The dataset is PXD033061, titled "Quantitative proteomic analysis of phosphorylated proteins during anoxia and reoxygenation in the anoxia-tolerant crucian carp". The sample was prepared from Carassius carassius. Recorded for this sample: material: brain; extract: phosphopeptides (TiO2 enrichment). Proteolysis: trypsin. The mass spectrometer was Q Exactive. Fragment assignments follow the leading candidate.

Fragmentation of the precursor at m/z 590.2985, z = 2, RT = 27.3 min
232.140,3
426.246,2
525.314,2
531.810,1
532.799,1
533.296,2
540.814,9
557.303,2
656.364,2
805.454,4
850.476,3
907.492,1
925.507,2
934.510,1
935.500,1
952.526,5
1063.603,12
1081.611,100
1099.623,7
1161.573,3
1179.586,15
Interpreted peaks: 232.140 is y(2)+ +GR, 557.303 is y(5)+ +PVE, 656.364 is y(6)+ +V, 925.507 is y(9)-H3PO4+, 426.246 is b(4)-H3PO4+, 525.314 is b(5)-H3PO4+, 850.476 is b(8)-H3PO4+, 907.492 is b(9)-H3PO4+, 1179.586 is precursor+
Plausible peptides: {"RTVS[Phospho]VPVEGR": "70%", "RT[Phospho]VSVPVEGR": "15%"}
Localization is not certain.